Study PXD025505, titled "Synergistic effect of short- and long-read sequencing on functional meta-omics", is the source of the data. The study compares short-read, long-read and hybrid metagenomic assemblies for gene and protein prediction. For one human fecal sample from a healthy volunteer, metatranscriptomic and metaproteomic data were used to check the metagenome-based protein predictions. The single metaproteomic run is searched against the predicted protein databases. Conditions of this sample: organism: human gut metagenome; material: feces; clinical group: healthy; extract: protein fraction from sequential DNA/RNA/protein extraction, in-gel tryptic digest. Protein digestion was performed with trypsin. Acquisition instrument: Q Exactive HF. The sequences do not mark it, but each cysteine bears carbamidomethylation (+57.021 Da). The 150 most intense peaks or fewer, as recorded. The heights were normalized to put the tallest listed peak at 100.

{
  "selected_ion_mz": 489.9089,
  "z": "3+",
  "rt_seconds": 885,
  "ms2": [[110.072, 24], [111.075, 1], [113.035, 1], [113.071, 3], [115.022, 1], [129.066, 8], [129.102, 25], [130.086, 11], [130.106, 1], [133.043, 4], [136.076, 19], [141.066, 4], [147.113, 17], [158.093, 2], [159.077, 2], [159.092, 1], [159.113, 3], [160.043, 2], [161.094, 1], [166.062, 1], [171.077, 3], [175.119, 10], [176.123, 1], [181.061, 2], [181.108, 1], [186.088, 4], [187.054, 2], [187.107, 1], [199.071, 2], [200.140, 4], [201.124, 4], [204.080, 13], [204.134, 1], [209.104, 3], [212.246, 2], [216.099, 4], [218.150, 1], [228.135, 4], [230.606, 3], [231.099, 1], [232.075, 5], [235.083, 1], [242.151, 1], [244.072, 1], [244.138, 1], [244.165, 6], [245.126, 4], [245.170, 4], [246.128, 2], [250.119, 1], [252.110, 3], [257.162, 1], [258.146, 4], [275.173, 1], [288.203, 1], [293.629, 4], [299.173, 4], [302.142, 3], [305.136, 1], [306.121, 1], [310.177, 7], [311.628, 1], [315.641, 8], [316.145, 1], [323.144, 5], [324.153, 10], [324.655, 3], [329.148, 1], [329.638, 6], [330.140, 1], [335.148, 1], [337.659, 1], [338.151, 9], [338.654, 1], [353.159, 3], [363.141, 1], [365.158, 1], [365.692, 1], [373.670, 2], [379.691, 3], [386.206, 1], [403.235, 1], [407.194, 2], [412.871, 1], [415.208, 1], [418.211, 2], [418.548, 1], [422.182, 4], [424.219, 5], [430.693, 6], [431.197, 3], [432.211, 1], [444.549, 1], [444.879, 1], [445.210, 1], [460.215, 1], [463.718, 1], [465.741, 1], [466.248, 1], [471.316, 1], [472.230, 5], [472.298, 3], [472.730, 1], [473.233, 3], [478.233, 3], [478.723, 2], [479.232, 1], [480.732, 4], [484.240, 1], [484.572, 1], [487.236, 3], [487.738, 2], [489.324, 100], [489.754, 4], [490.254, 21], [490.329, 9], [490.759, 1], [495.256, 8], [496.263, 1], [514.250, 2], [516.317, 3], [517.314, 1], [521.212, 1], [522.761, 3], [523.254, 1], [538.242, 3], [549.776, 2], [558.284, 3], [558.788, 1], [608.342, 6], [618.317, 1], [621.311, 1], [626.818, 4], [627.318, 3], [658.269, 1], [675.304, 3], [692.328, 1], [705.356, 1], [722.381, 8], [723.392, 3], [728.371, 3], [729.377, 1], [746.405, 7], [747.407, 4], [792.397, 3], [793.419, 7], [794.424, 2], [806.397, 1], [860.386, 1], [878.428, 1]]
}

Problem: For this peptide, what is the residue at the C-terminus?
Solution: Lysine, i.e. K.

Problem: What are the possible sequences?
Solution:
1. TNHANHANLANYK: confident

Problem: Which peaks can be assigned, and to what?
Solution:
| m/z | ion |
|---|---|
| 110.072 | imm. H |
| 111.075 | imm. H isotope |
| 129.102 | y1-H2O+ |
| 130.086 | y1-NH3+ |
| 130.106 | y1-H2O+ isotope |
| 136.076 | imm. Y |
| 147.113 | y1+ |
| 158.093 | int AN-CO |
| 181.108 | int HA-CO |
| 186.088 | int AN |
| 199.071 | b2-NH3+ |
| 200.140 | int NL-CO |
| 209.104 | int HA |
| 216.099 | b2+ |
| 228.135 | int NL |
| 252.110 | int NH |
| 299.173 | int ANL |
| 310.177 | y2+ |
| 323.144 | int NHA |
| 329.148 | b6-H2O++ |
| 329.638 | b6-NH3++ |
| 330.140 | b6-NH3++ isotope |
| 335.148 | b3-H2O+ |
| 338.151 | b6++ |
| 338.654 | b6++ isotope |
| 353.159 | b3+ |
| 365.158 | b7-NH3++ |
| 373.670 | b7++ |
| 407.194 | y3-NH3+ |
| 418.211 | y11+++ |
| 418.548 | y11+++ isotope |
| 422.182 | b8-NH3++ |
| 424.219 | y3+ |
| 430.693 | b8++ |
| 431.197 | b8++ isotope |
| 465.741 | y8++ |
| 478.233 | y4-NH3+ |
| 478.723 | b9-NH3++ |
| 479.232 | y4-NH3+ isotope |
| 484.240 | parent-NH3+++ |
| 484.572 | parent-NH3+++ isotope |
| 487.236 | b9++ |
| 487.738 | b9++ isotope |
| 495.256 | y4+ |
| 496.263 | y4+ isotope |
| 514.250 | y9-NH3++ |
| 521.212 | b5-NH3+ |
| 522.761 | b10++ |
| 538.242 | b5+ |
| 549.776 | y10-NH3++ |
| 558.284 | y10++ |
| 558.788 | y10++ isotope |
| 608.342 | y5+ |
| 626.818 | y11++ |
| 627.318 | y11++ isotope |
| 658.269 | b6-NH3+ |
| 675.304 | b6+ |
| 705.356 | y6-NH3+ |
| 722.381 | y6+ |
| 793.419 | y7+ |
| 794.424 | y7+ isotope |
| 860.386 | b8+ |